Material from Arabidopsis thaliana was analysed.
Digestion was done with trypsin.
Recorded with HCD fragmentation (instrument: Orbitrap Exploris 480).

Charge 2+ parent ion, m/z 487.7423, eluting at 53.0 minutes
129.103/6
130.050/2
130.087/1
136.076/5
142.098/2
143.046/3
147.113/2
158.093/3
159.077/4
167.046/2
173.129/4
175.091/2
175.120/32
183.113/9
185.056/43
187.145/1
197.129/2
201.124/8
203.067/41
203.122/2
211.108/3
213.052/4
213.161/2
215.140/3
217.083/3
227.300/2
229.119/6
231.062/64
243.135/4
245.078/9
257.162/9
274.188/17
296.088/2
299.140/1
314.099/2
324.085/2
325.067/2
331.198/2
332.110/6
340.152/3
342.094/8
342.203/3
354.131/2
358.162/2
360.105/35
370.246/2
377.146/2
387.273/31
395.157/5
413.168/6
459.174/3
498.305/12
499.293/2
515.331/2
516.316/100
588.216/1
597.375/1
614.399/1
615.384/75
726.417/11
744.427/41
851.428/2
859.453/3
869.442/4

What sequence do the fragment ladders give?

Neutral precursor mass: 973.470 Da, from m/z 487.7423 at charge 2+.

y ions read from the C-terminal end; the starting point is water plus a proton (19.018):
y1 175.120: +156.102 = R
y2 274.188: +99.068 = V
y3 387.273: +113.085 = L/I
y4 516.316: +129.043 = possibly E
y5 615.384: +99.068 = V
y6 744.427: +129.043 = E
y7 859.453: +115.026 = D
MH+ - last y ion: 115.02 = D

b series read N-terminus first; origin at a proton (1.007):
b2 231.062: +230.055 = possibly D + D
b3 360.105: +129.043 = E
b4 459.174: +99.069 = V
b5 588.216: +129.042 = possibly E
Spacing between the final b ion and MH+ minus water: 368.25 = an unresolved gap

Together the steps give DDEV[gap 129.042]LVR, with each open stretch written as its mass. L stands for leucine or isoleucine, which have the same mass.

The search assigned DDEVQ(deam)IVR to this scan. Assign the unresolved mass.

129.042: Q(deam), 129.043 by calculation
Peptide mass: 973.472 Da (calculated).

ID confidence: very high
Annotated peaks:
y_4 516.316
y_5 615.384
b_2 231.062
y_6 744.427
a_2 203.067
b_3 360.105
y_1 175.120
y_3 387.273
y_2 274.188
y_4-H2O 498.305
y_6-H2O 726.417
internal DE 245.078
y_2-NH3 257.162
b_3-H2O 342.094
internal EV-CO 201.124
internal EV 229.119
a_3 332.110
b_2-H2O 213.052
internal Q(deam)I 243.135
internal Q(deam)I-CO 215.140
internal DE-CO 217.083
y_1-NH3 158.093
internal VQ(deam)I 342.203
y_7 859.453
b_4 459.174
internal EV-H2O 211.108
internal EVQ(deam)-H2O 340.152
internal EVQ(deam) 358.162
internal IV 213.161
y_3-NH3 370.246
y_4-NH3 499.293
b_5 588.216